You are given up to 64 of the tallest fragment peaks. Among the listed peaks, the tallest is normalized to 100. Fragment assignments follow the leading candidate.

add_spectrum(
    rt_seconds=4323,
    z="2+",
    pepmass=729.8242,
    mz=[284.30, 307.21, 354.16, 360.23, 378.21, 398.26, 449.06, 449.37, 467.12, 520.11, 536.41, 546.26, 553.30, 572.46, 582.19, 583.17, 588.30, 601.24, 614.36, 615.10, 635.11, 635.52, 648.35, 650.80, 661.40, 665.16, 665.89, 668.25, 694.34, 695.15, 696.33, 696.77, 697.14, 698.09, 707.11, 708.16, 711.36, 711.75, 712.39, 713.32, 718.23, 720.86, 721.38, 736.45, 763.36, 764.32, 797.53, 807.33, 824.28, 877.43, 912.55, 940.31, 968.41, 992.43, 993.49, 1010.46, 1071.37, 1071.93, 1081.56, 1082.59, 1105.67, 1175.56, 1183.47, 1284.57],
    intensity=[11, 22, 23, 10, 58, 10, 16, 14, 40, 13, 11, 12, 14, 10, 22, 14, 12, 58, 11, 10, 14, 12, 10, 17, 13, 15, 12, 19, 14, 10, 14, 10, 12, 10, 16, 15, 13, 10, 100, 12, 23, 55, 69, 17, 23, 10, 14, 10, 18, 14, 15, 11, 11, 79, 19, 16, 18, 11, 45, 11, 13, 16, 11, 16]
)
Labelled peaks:
992.43 → y10
378.21 → y3
720.86 → precursor-H2O 2+
1081.56 → b11
467.12 → b4
354.16 → b3
763.36 → y8
307.21 → y2
582.19 → b5
993.49 → y10 isotope
668.25 → a6
824.28 → b8
449.06 → y4 or b4-H2O
1010.46 → b10
635.11 → y6
696.33 → b6
877.43 → y9
553.30 → y11 2+
520.11 → y5
1105.67 → y11
1082.59 → b11 isotope
807.33 → b8-NH3
360.23 → y3-H2O
764.32 → y8 isotope
Candidate peptides:
  (-17.03)-QELLDNGADAAAC(+57.02)K (0.99)
Modified residues: cyclisation to pyroglutamate on the N-terminus and carbamidomethylation on C13; Calculated monoisotopic mass: 1457.6457 Da; Share of listed intensity explained: 45%; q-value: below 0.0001; Organism: Prymnesium parvum; Precursor neutral mass: 1457.634 Da; Order not shown by the fragments: Q1-L3, G7-A8, C13-K14

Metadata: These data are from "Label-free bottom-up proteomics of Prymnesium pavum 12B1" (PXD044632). The analysed material came from Prymnesium parvum. Experimental condition: strain: 12B1; material: lyophilized cell pellet; extract: tryptic peptides (urea/SDS lysate). Enzymatic digestion was performed using trypsin. Tandem mass spectra were obtained on Orbitrap Fusion by means of CID fragmentation. Fragment masses are of low resolution, good to about 0.5 m/z.